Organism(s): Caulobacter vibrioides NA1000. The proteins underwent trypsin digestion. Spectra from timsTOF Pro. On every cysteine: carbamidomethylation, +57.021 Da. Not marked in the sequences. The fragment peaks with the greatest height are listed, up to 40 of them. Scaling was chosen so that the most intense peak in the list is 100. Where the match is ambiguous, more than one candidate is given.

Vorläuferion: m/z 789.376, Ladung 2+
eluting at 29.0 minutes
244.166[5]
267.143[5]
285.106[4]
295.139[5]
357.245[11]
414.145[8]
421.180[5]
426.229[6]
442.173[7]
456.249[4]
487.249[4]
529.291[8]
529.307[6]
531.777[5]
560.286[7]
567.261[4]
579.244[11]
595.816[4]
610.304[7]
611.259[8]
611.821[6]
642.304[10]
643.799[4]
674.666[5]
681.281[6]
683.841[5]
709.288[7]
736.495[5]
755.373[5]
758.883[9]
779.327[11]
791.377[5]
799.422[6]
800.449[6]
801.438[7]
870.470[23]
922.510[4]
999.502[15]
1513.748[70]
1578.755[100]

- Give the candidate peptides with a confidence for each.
  FFM[+15.9949]HEAGGGVGDLPK (0.99)

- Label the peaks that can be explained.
  244.166 y2 | 267.143 a2 | 295.139 b2 | 357.245 y3 | 442.173 b3 | 529.291 y5 | 560.286 y12-NH3^2+ | 579.244 b4 | 610.304 y13-CH4SO^2+ | 611.259 b12^2+ | 642.304 y13^2+ | 779.327 b6 | 799.422 y9 | 870.470 y10 | 999.502 y11

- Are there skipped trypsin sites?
  None were missed.